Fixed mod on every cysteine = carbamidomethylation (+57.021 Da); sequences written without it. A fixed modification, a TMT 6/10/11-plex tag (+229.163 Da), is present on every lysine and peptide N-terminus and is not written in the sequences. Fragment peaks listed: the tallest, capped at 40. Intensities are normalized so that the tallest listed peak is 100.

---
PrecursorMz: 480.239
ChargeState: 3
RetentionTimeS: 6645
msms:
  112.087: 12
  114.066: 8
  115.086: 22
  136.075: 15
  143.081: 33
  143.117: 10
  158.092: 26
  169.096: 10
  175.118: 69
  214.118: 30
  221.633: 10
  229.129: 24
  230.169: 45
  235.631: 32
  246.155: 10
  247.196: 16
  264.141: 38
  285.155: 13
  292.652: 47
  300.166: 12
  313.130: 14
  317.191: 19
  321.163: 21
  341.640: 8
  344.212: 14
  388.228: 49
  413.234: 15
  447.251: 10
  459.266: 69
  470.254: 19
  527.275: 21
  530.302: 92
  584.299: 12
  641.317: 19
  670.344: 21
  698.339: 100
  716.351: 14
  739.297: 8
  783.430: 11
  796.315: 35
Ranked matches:
1. GGS(ph)GGGGGLAAAAAR (99%)
PTMs: phosphorylation on S3
Molecular formula: C52[13C]4H97N19[15N]O22P
Theoretical neutral mass: 1437.6928 Da
Matched intensity: 73%
Bond coverage: 9 of 14
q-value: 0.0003
Neutral mass: 1437.695 Da
Annotation:
  112.09 imm. R-NH3
  115.09 internal-AA-CO
  143.08 internal-AA
  158.09 y_1-NH3
  175.12 y_1
  214.12 internal-AAA
  229.13 y_2-NH3
  230.17 intact tag
  246.16 y_2
  285.16 internal-GGGL
  300.17 y_3-NH3
  317.19 y_3
  344.21 b_2
  388.23 y_4
  413.23 b_3-H3PO4
  459.27 y_5
  470.25 b_4-H3PO4
  527.28 b_5-H3PO4
  530.30 y_6
  584.30 b_6-H3PO4
  641.32 b_7-H3PO4
  698.34 b_8-H3PO4
  739.30 b_7
  796.32 b_8

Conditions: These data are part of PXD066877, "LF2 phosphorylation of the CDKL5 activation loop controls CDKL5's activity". Sample species: Chlamydomonas reinhardtii. Experimental condition: method: TMT 6-plex, Q Exactive Plus. The digest was prepared with trypsin. Fragmentation | HCD.